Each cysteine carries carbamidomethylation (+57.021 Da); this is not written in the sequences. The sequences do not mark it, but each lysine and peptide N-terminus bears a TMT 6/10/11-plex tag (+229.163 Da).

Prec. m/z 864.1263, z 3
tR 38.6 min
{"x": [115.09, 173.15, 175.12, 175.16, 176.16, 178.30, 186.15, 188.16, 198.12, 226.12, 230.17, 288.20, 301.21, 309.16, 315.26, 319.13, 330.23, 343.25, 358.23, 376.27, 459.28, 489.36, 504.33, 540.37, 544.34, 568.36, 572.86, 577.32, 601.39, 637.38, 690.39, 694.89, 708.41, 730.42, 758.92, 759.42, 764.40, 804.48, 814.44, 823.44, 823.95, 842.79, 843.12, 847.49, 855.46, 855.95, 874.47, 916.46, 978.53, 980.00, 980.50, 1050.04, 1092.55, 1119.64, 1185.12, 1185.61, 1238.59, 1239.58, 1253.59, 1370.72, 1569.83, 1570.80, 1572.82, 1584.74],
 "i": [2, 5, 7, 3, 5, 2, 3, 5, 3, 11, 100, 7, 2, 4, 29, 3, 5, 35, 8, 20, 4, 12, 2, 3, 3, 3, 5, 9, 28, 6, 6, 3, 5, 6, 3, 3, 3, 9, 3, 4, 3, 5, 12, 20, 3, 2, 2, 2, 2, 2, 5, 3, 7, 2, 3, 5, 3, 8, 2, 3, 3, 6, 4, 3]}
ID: LPQM[Oxidation]ETEGADEGKEPQK
Match confidence: high
Modifications: oxidation on M4 | Formula: C102[13C]12H187N24[15N]3O38S | Matched intensity: 54% | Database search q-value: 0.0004 | From protein: E3 ubiquitin-protein ligase UBR4 (Ubr4, A2AN08) | Position in protein: 2594-2610 | Observed mass: 2589.357 Da
Interpreted peaks:
230.17,tag ion
315.26,a1
343.25,b1
376.27,y1
504.33,y2
540.37,a3
568.36,b3
572.86,y6^2
601.39,y3
637.38,y7^2
694.89,y8^2
730.42,y4
758.92,y10^2
759.42,y10^2 isotope
814.44,y11-18^2
823.44,y11^2
842.79,precursor-64^3
843.12,precursor-64^3 isotope

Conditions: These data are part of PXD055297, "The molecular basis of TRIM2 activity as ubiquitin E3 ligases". Species in the dataset: Homo sapiens and Mus musculus. Experimental condition: method: TMT isobaric labelling, high pH reversed-phase fractionation, nanoLC-MS/MS DDA; fraction: fraction 11. The proteins underwent trypsin digestion. Which fragmentation method? HCD.